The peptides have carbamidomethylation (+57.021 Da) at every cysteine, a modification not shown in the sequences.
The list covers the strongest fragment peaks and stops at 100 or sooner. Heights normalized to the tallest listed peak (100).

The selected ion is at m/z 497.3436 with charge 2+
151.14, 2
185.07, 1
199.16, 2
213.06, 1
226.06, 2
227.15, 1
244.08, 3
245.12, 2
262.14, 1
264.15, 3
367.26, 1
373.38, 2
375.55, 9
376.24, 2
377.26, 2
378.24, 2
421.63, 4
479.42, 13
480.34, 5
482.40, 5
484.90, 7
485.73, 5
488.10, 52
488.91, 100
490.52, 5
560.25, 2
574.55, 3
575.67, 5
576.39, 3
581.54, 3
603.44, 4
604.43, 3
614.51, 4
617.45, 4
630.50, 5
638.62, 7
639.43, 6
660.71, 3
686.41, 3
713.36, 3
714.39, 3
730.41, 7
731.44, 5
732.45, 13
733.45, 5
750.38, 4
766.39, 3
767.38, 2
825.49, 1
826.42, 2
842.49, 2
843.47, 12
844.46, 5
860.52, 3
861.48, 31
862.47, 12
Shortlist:
  K(+4.03)EEILLIK(+4.03)	99%
Error: +0.5 ppm
Matched intensity: 39%
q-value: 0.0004
Protein match: Multifunctional protein CAD (CAD, P27708)
Position in protein: 1618-1625
Organism: Homo sapiens
Precursor neutral mass: 992.673 Da
What each peak is:
m/z 151.14: y1
m/z 264.15: y2
m/z 377.26: y3
m/z 603.44: y5
m/z 732.45: y6
m/z 861.48: y7
m/z 617.45: b5
m/z 730.41: b6
m/z 843.47: b7
m/z 244.08: b2-H2O
m/z 713.36: b6-NH3
m/z 825.49: b7-H2O
m/z 488.10: prec-H2O++
m/z 733.45: y6 iso1
m/z 862.47: y7 iso1

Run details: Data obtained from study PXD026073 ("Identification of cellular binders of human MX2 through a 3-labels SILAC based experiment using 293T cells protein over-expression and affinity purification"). The material is from Homo sapiens. The sample: strain: 293T; material: cell lysate; extract: streptavidin affinity purification. Protease for the digest: trypsin. Tandem mass spectra were obtained on LTQ Orbitrap Velos. Low-resolution MS/MS; allow 0.5 m/z on fragment masses.